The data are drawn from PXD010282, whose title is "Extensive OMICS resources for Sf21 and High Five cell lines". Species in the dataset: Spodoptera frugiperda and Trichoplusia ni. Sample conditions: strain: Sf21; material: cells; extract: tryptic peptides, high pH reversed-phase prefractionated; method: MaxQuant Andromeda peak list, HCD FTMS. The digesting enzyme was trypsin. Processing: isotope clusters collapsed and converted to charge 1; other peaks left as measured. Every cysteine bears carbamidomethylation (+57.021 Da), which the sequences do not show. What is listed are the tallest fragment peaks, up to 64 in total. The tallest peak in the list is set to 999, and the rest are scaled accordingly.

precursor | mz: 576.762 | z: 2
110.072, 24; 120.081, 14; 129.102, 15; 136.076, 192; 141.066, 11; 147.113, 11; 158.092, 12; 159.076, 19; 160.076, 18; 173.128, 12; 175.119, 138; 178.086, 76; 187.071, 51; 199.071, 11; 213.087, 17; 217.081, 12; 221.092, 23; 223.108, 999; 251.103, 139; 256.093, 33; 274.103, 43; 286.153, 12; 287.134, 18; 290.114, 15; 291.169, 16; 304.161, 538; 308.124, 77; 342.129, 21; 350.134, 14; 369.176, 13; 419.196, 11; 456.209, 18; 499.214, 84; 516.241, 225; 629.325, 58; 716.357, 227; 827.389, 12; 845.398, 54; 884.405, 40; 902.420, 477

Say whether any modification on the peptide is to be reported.
None to report.

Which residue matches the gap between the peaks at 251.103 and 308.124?
Subtraction gives 57.021, which matches the residue mass of glycine (G) (57.021).

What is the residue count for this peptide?
The peptide has 10 residues.

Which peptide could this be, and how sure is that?
SYGESLPDER (secure)

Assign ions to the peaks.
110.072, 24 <?>; 120.081, 14 <?>; 129.102, 15 <?>; 136.076, 192 <immonium Y>; 141.066, 11 <?>; 147.113, 11 <?>; 158.092, 12 <y1-NH3>; 159.076, 19 <int GE-CO>; 160.076, 18 <?>; 173.128, 12 <?>; 175.119, 138 <y1>; 178.086, 76 <?>; 187.071, 51 <int GE>; 199.071, 11 <int ES-H2O>; 213.087, 17 <int PD>; 217.081, 12 <int ES>; 221.092, 23 <int YG>; 223.108, 999 <a2>; 251.103, 139 <b2>; 256.093, 33 <int GES-H2O>; 274.103, 43 <int GES>; 286.153, 12 <y2-H2O>; 287.134, 18 <y2-NH3>; 290.114, 15 <b3-H2O>; 291.169, 16 <?>; 304.161, 538 <y2>; 308.124, 77 <b3>; 342.129, 21 <int PDE>; 350.134, 14 <int YGE>; 369.176, 13 <?>; 419.196, 11 <?>; 456.209, 18 <?>; 499.214, 84 <y4-NH3>; 516.241, 225 <y4>; 629.325, 58 <y5>; 716.357, 227 <y6>; 827.389, 12 <y7-H2O>; 845.398, 54 <y7>; 884.405, 40 <y8-H2O>; 902.420, 477 <y8>

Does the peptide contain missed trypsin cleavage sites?
No missed sites.

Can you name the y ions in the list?
y1, y2, y4, y5, y6, y7 and y8.